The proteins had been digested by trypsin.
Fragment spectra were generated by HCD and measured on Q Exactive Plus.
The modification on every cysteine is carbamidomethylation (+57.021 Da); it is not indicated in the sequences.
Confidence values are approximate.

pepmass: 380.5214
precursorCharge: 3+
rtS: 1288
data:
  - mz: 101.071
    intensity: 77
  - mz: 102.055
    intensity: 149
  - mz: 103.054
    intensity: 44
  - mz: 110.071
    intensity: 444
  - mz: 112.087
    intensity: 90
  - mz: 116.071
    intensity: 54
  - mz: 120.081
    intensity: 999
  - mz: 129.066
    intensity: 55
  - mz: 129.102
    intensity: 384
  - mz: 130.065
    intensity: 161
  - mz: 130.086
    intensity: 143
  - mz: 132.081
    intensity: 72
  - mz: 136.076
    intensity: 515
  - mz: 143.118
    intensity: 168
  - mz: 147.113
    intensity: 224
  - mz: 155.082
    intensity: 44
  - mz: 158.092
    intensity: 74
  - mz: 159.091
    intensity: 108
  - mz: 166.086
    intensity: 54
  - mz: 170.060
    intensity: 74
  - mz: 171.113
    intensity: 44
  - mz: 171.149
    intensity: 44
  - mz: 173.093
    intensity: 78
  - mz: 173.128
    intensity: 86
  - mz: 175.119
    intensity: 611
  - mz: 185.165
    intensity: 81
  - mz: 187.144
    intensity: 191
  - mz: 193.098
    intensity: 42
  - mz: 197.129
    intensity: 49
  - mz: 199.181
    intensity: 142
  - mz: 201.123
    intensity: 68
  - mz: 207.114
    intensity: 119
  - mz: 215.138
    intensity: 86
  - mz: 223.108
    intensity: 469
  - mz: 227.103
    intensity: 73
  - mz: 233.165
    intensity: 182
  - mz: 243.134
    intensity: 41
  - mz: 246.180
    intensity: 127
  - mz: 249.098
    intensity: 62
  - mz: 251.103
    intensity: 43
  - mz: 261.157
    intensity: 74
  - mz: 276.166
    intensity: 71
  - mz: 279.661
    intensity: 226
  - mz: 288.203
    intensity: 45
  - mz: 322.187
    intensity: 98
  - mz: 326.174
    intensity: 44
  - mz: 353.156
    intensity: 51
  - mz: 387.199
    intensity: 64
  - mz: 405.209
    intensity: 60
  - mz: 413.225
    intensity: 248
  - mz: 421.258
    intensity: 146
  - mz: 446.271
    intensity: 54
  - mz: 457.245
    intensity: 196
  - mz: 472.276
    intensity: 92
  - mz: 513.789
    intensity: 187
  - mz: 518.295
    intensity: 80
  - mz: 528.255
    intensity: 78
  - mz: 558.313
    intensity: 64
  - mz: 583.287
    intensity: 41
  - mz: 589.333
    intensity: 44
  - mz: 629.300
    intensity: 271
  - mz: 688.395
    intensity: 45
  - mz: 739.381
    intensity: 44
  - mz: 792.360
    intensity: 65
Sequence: no confident match
Precursor neutral mass: 1138.542 Da